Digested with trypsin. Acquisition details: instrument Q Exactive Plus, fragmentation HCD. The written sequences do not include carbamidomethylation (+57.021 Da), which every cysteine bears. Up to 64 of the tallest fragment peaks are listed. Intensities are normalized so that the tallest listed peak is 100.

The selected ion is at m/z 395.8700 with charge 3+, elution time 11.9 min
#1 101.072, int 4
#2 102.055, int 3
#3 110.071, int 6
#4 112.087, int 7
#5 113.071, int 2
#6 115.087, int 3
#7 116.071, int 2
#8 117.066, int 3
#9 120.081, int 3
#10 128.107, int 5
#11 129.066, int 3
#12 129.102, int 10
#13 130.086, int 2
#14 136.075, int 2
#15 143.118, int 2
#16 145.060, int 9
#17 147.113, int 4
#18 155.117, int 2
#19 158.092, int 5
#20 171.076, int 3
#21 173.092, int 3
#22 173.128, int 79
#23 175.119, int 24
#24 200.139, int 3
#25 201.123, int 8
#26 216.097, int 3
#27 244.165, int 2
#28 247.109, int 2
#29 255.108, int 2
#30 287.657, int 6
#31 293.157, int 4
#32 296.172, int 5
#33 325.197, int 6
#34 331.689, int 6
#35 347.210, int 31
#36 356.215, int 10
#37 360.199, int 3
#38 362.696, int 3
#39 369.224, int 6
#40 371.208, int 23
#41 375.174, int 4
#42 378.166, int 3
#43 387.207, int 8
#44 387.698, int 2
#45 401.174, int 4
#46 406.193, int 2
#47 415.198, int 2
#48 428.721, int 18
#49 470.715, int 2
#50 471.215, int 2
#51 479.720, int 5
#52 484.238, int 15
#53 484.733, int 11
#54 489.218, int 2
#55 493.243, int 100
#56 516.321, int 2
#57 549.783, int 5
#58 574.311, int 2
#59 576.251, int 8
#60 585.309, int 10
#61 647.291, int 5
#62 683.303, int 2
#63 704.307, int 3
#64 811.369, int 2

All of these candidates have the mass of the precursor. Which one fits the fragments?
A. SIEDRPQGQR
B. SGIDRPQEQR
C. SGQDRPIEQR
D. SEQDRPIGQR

Candidate A.

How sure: high, 99%
Fragment ions:
m/z 175.119: y(1)
m/z 360.199: y(3)
m/z 585.309: y(5)
m/z 293.157: y(5)++
m/z 371.208: y(6)++
m/z 428.721: y(7)++
m/z 493.243: y(8)++
m/z 549.783: y(9)++
m/z 201.123: b(2)
m/z 158.092: y(1)-NH3
m/z 362.696: y(6)-NH3++
m/z 484.238: y(8)-H2O++
m/z 484.733: y(8)-NH3++
m/z 173.128: a(2)
m/z 401.174: EDR internal
m/z 101.072: imm. Q
m/z 102.055: imm. E
m/z 112.087: imm. R-NH3